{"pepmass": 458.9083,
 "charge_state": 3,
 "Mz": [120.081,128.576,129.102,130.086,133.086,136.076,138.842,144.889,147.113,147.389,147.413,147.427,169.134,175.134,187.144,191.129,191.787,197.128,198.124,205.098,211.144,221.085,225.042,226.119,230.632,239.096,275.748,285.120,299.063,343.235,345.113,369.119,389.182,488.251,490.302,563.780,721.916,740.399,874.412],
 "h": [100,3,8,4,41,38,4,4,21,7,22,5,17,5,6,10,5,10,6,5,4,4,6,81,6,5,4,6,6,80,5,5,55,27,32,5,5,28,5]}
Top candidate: PQYVFSYFPVK (almost certain)
Chemical formula: C70H95N13O16
Mass error: +0.8 ppm
Matched intensity: 73%
Species: Trichoplusia ni
Order taken from the database: P1-Q2, S6-Y7, P9-V10
Explained peaks: 120.08 imm(F); 129.10 y(1)-H2O; 130.09 y(1)-NH3; 136.08 imm(Y); 147.11 y(1); 169.13 internal PV-CO; 197.13 internal PV; 198.12 a(2); 226.12 b(2); 343.24 y(3); 389.18 b(3); 488.25 b(4); 490.30 y(4); 740.40 y(6)

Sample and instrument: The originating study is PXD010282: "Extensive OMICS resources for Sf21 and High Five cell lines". Organisms in this study: Spodoptera frugiperda and Trichoplusia ni. Sample details: strain: High Five; material: cells; extract: tryptic peptides, high pH reversed-phase prefractionated; method: MaxQuant Andromeda peak list, HCD FTMS. Peptides were produced with trypsin as the protease. Fragments with a clear isotope pattern were recalculated as singly charged ions.